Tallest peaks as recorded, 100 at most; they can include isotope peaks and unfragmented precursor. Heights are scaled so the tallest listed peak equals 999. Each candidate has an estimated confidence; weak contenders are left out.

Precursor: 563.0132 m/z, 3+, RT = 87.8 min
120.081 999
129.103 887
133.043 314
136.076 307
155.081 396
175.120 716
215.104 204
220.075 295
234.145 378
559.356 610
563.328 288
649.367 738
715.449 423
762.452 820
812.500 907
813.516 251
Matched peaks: 175.120 y1 +R, 559.356 y5, 715.449 y7 +GV, 812.500 y8 +P, 649.367 b6, 762.452 b7 +L, 155.081 internal-PG
Likeliest peptide: IGHDLLLLPGVTAVIR
How sure: 90%
Not ruled out: nothing close
Matched intensity: 54%
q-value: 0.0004
Precursor neutral mass: 1686.018 Da
Order taken from the database: I1-L6, G10-V11, T12-I15

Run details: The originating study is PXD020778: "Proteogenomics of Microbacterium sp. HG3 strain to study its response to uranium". Biological source: Microbacterium sp. Sample conditions: strain: HG3. Digestion of the proteins employed trypsin. Recorded on Q Exactive HF.